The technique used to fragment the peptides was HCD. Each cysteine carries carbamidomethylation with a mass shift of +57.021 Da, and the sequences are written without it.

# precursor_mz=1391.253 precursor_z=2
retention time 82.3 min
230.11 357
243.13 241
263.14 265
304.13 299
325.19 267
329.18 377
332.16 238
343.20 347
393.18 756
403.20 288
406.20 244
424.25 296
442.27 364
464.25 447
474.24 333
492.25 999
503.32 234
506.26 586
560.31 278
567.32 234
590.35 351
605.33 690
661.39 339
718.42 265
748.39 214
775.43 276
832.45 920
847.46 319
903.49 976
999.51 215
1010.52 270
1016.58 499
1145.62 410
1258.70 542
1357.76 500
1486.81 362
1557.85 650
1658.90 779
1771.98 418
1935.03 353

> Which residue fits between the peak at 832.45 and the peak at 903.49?
The gap is 71.04, which matches alanine (A), residue mass 71.04.

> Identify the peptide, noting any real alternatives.
1. VYSAAILEYLTAEVLELAGNASKDLK	secure, 99%

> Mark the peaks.
internal SAA 230.11
internal LE 243.13
b2 263.14
b3-H2O 332.16
internal SAAI 343.20
internal YSAA 393.18
b4-H2O 403.20
internal LEY 406.20
a5 464.25
b5-H2O 474.24
b5 492.25
y4 503.32
y5 590.35
b6 605.33
y6 661.39
b7 718.42
y7 775.43
y8 832.45
b8 847.46
y9 903.49
b9 1010.52
y10 1016.58
y11 1145.62
y12 1258.70
y13 1357.76
y14 1486.81
y15 1557.85
y16 1658.90
y17 1771.98
y18 1935.03

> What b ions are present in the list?
b2, b5, b6, b7, b8 and b9.